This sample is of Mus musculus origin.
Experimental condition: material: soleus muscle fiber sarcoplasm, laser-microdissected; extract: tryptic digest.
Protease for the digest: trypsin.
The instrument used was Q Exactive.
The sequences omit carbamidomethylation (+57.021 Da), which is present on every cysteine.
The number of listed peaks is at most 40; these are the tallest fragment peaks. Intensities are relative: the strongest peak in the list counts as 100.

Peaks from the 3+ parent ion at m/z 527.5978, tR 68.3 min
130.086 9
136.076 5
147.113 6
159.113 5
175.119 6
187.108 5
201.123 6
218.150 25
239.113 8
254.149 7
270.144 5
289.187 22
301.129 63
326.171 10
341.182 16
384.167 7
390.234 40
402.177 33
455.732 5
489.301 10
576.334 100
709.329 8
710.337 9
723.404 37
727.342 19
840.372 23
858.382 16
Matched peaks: 147.113 y1+, 218.150 y2+, 289.187 y3+, 390.234 y4+, 489.301 y5+, 576.334 y6+, 723.404 y7+, 301.129 b2+, 402.177 b3+, 727.342 b6+, 858.382 b7+, 130.086 y1-NH3+, 201.123 y2-NH3+, 187.108 y4-NH3++, 384.167 b3-H2O+, 709.329 b6-H2O+, 840.372 b7-H2O+, 239.113 int. HT, 326.171 int. PLD, 136.076 imm. Y
Suggested sequence: YHTPLDMFSVTAAK (confidence 0.99)
Modifications: none | Molecular formula: C72H109N17O21S | Intensity explained: 89% | Cleavages seen: 10 of 13 | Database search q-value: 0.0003 | Organism: Mus musculus | Measured neutral mass: 1579.772 Da | Stretches of unproven order: Y1-H2, P4-D6